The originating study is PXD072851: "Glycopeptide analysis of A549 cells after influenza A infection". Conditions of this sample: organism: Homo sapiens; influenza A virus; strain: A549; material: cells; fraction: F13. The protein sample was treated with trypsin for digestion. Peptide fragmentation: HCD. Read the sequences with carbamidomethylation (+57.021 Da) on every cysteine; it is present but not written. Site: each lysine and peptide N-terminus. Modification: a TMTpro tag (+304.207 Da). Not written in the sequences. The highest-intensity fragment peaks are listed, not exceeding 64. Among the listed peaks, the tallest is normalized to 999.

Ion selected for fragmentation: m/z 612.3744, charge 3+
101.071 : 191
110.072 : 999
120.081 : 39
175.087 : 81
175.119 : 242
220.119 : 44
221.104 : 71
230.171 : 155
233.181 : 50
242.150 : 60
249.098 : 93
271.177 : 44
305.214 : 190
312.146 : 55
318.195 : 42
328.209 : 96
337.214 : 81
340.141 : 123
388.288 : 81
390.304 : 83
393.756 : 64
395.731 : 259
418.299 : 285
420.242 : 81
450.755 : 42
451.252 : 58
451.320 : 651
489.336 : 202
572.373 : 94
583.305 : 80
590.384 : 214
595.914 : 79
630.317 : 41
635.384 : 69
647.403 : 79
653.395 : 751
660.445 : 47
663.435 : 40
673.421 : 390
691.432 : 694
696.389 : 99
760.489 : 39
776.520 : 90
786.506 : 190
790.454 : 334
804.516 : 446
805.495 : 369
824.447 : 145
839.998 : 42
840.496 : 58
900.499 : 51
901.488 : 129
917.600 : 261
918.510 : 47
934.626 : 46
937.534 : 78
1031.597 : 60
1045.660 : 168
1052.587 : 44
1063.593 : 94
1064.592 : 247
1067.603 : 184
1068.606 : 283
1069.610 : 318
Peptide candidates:
- LSSLVIQMAHK - 80%
- LSSVLIQMAHK - 15%
The order of two neighbouring residues is in doubt.
Observed mass: 1834.101 Da
Peaks accounted for, assuming the first: 101.071 Imm-Q, 110.072 Imm-H, 305.214 intact tag, 390.304 a1, 395.731 y4 2+, 418.299 b1, 451.252 y5-NH3 2+, 451.320 y1, 776.520 a5, 786.506 b5-H2O, 790.454 y4, 804.516 b5, 901.488 y5-NH3, 917.600 b6, 918.510 y5, 1031.597 y6, 1045.660 b7